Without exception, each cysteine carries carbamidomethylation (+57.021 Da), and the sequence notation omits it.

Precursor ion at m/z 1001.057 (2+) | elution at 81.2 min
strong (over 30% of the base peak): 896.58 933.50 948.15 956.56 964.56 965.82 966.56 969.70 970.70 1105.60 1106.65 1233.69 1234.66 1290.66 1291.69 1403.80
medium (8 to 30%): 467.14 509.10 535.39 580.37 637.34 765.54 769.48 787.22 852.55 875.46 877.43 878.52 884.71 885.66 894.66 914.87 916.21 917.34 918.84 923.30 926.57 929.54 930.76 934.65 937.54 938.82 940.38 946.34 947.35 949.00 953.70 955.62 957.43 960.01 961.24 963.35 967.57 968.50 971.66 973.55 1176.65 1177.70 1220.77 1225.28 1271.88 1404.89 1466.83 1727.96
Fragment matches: 535.39 y5, 933.50 y9, 1105.60 y11, 1176.65 y12, 1233.69 y13, 1290.66 y14, 1403.80 y15, 894.66 y19²⁺, 965.82 y21²⁺, 896.58 b11, 1466.83 b17, 973.55 y10-NH3, 885.66 y19-H2O²⁺, 580.37 b7-H2O, 878.52 b11-H2O, 934.65 y9 13C, 1106.65 y11 13C, 1177.70 y12 13C, 1234.66 y13 13C, 1291.69 y14 13C, 1404.89 y15 13C
Best match: AAAAISIIGGADGPTSIFLAGK - very likely
Modified residues: none
Molecular formula: C90H149N23O28
Calculated monoisotopic mass: 2000.0942 Da
Intensity explained: 46%
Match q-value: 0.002
Neutral mass: 2000.099 Da

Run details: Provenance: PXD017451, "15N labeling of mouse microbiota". The sample: organism: Mus musculus gut microbiota; material: stool; treatment: 15N-labelled diet; mixture: labelled sample plus unlabelled day 0 reference. Enzyme: trypsin. Instrument: LTQ Orbitrap Elite, CID. Fragment m/z values are accurate only to about 0.5.